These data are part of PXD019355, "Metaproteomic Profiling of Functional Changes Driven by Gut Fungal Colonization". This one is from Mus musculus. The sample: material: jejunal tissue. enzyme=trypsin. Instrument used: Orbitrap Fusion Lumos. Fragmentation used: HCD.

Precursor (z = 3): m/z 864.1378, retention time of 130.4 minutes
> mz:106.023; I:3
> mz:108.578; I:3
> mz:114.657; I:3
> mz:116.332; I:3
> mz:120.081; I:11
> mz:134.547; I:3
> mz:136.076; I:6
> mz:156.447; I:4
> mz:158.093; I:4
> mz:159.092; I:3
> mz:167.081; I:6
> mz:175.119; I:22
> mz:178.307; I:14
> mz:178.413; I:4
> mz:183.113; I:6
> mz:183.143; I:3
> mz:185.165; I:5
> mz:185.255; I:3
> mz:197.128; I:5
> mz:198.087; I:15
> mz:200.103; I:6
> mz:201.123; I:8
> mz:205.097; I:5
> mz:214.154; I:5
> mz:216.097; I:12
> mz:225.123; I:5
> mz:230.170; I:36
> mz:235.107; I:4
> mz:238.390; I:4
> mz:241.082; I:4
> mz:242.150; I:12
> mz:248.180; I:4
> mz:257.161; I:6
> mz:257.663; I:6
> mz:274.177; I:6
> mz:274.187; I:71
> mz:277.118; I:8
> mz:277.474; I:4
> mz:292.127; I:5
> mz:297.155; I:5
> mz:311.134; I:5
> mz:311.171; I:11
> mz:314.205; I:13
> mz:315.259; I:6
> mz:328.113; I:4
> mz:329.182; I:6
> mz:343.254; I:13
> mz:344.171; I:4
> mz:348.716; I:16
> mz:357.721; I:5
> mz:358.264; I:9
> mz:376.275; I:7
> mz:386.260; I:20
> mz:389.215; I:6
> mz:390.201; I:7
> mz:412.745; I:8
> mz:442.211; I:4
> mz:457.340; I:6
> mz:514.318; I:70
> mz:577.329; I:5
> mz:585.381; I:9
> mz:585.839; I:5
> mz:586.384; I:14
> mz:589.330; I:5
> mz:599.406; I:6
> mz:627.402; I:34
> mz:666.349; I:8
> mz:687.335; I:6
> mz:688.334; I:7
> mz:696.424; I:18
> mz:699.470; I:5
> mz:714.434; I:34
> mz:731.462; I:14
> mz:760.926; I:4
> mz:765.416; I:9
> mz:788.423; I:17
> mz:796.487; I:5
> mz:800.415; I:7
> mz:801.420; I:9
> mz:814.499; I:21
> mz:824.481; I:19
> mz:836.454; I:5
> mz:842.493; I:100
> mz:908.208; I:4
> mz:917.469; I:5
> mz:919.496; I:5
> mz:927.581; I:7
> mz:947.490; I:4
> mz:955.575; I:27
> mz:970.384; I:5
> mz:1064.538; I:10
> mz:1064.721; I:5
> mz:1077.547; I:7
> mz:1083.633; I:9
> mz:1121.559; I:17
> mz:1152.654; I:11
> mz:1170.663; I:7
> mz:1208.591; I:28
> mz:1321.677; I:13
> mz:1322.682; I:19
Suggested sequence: (tmt)-GVQLSQIQSVISGFEAQLSDVR
Posterior probability: 0.99
Modified residues: a TMT 6/10/11-plex tag on the N-terminus | Error: -1.9 ppm | Explained intensity: 68% | Bonds covered: 18 of 21 | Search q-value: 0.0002 | Source protein: Keratin, type I cytoskeletal 19 (Krt19, P19001) | Location: 335-356 | Taxon: Mus musculus | Residues the ladder does not order: G1-V2, A16-Q17, L18-S19
Fragment ions: 842.493 b6; 274.187 y2; 514.318 b3; 230.170 whole tag; 627.402 b4; 714.434 b5; 1208.591 y11; 955.575 b7; 175.119 y1; 814.499 a6; 386.260 b2; 824.481 b6-18; 1322.682 y12 13C; 696.424 b5-18; 788.423 y7; 1121.559 y10; 198.087 int SQ-18; 1321.677 y12; 242.150 int QL; 216.097 int SQ; 311.171 int QLS-18; 1152.654 b9-18; 120.081 Imm-F; 1064.538 y9; 1083.633 b8; 358.264 a2; 201.123 int LS; 277.118 int FE; 1170.663 b9; 927.581 a7; 389.215 y3; 599.406 a4; 329.182 int QLS; 200.103 int AQ; 183.113 int LS-18; 257.161 y2-17; 205.097 int GF; 917.469 y8; 214.154 int QL-28; 292.127 int SGF; 589.330 y5; 158.093 y1-17